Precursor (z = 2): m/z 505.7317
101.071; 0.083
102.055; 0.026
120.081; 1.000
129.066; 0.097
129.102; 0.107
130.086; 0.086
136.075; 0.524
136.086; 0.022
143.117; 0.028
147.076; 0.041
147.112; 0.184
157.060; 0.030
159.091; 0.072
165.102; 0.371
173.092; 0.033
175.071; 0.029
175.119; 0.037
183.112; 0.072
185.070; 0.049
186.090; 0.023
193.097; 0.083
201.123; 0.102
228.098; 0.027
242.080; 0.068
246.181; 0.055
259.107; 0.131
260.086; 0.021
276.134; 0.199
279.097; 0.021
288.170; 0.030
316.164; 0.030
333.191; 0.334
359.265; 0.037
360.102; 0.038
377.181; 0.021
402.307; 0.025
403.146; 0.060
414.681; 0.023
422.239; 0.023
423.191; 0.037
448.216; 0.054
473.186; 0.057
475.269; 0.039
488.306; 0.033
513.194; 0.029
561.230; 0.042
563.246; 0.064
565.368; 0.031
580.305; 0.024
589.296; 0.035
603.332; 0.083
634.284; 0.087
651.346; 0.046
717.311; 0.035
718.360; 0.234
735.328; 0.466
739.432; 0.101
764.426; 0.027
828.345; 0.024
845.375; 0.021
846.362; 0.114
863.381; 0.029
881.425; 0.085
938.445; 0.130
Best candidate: FQTADDWK
Chance of being right: 0.99
Also possible: none
Modifications: none
Elemental formula: C46H63N11O15
Calculated mass: 1009.4505 Da
Precursor error: -1.6 ppm
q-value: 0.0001
Taxon: Marchantia polymorpha
Measured neutral mass: 1009.449 Da
Residues whose order the peaks leave open: none
What each peak is: 101.071 is immonium Q | 120.081 is immonium F | 129.102 is y1-H2O | 130.086 is y1-NH3 | 147.112 is y1 | 159.091 is immonium W | 173.092 is int TA | 259.107 is b2-NH3 | 276.134 is b2 | 316.164 is y2-NH3 | 333.191 is y2 | 377.181 is b3 | 403.146 is int TADD | 423.191 is y7-H2O++ | 448.216 is b4 | 563.246 is b5 | 634.284 is y5 | 735.328 is y6 | 845.375 is y7-H2O | 846.362 is y7-NH3 | 863.381 is y7

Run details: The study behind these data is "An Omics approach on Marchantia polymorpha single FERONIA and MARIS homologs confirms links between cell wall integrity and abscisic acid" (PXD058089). The sample was taken from Marchantia polymorpha. Sample conditions: run type: fraction series; material: thallus with rhizoids; pooled conditions: Tak-1, Tak-2, Mpfer-1, Mpmri-1; extract: strong cation exchange fractionation; fraction: SCX fraction 5. Digestion enzyme: trypsin. The instrument in this experiment was Q Exactive Plus; ions were fragmented by HCD.